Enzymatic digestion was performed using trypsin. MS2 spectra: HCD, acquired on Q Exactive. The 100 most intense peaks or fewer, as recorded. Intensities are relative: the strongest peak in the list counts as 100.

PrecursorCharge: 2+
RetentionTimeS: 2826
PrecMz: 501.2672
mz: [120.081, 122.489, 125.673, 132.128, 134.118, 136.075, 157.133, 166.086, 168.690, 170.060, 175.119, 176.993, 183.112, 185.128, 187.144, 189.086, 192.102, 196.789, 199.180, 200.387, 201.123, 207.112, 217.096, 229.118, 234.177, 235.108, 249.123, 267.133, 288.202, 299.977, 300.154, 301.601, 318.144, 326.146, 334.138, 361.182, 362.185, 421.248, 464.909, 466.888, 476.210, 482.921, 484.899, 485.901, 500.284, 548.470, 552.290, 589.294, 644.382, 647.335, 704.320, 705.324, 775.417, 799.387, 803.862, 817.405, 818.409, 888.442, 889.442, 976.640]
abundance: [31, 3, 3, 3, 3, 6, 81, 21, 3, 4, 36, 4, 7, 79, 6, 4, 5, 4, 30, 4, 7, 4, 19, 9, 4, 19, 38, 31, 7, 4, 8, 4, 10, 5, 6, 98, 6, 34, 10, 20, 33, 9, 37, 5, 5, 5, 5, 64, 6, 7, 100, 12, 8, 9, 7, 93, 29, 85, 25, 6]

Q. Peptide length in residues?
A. 9 residues long.

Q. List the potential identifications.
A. IALDIDGER
Match confidence: confident

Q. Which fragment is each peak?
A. 704.320 = y6+ | 361.182 = y3+ | 817.405 = y7+ | 888.442 = y8+ | 157.133 = a2+ | 185.128 = b2+ | 589.294 = y5+ | 175.119 = y1+ | 476.210 = y4+ | 818.409 = y7+ 13C | 889.442 = y8+ 13C | 705.324 = y6+ 13C | 229.118 = LD internal | 799.387 = y7-H2O+ | 300.154 = ALD internal | 201.123 = LD-CO internal | 362.185 = y3+ 13C

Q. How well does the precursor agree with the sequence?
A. Computed m/z 501.2667, giving +0.9 ppm error.

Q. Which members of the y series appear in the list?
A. y1, y3, y4, y5, y6, y7 and y8.